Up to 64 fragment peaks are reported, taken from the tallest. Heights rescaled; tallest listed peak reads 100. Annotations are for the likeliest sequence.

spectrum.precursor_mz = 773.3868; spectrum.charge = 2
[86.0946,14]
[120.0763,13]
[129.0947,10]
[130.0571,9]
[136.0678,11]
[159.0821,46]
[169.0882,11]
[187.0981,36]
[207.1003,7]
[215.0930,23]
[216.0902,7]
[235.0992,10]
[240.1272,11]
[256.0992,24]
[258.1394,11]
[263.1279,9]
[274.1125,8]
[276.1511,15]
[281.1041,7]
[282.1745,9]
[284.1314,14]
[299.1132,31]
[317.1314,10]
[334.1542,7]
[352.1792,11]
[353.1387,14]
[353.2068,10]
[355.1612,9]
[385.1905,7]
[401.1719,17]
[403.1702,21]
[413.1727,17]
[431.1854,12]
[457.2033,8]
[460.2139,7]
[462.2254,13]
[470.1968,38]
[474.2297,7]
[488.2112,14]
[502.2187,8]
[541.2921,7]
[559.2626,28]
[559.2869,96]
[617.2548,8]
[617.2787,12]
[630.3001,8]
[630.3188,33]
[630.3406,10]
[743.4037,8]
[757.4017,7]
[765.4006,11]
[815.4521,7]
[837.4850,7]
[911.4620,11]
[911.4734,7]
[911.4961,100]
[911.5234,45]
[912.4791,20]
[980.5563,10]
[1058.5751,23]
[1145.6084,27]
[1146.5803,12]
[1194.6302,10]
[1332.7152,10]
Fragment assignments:
- L/I immonium, 86.0946
- y2, 276.1511
- a4, 460.2139
- b4-18, 470.1968
- b4, 488.2112
- y4, 559.2869
- b5-18, 617.2787
- y5, 630.3188
- y6, 743.4037
- y8, 911.4961
- y9, 1058.5751
- y10, 1145.6084
Interpretation: DVWSFPAIAPWEK
Match confidence: firm
Modifications: none
Molecular formula: C76H104N16O19
Calculated mass: 1544.7664 Da
Mass error: -4.7 ppm
Explained intensity: 36%
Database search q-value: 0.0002

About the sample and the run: Experimental condition: organism: Helicobacter pylori. Proteolytic enzyme: trypsin.